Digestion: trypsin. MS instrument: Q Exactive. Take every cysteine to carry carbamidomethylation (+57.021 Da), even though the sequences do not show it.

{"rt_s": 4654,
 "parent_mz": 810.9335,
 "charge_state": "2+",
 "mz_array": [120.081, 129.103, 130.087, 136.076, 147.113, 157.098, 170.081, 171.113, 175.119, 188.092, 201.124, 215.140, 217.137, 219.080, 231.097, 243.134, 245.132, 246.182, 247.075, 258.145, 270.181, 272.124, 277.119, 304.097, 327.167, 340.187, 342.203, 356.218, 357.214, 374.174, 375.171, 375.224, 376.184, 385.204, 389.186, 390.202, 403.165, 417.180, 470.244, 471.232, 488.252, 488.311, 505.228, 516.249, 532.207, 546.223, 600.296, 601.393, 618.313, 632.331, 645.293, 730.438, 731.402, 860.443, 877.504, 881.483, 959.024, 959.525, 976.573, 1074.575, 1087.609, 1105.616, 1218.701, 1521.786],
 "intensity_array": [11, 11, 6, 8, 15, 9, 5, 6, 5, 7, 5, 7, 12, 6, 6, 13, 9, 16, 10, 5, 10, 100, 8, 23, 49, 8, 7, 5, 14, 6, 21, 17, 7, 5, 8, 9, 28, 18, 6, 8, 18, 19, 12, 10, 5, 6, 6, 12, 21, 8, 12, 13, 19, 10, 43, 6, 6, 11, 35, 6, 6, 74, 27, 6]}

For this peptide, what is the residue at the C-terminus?
Lysine, i.e. K.

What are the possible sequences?
- VGDMIEVFEIIEVK - 0.99

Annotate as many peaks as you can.
- immonium F, 120.081
- a2, 129.103
- y1-NH3, 130.087
- y1, 147.113
- b2, 157.098
- int(IE-CO), 215.140
- int(MI-CO), 217.137
- int(DM-CO), 219.080
- int(IE), 243.134
- int(MI), 245.132
- y2, 246.182
- int(DM), 247.075
- b3, 272.124
- int(FE), 277.119
- int(GDM), 304.097
- int(IEV), 342.203
- int(EII), 356.218
- y3-H2O, 357.214
- int(MIE), 374.174
- a4, 375.171
- y3, 375.224
- int(EVF), 376.184
- int(FEI), 390.202
- b4, 403.165
- int(GDMI), 417.180
- a5, 488.252
- y4, 488.311
- int(EVFE), 505.228
- b5, 516.249
- y5, 601.393
- b6, 645.293
- y6, 730.438
- y7, 877.504
- y8, 976.573
- y9-H2O, 1087.609
- y9, 1105.616
- y10, 1218.701
- y13, 1521.786

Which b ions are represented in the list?
b2, b3, b4, b5 and b6.

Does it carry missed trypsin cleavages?
Zero.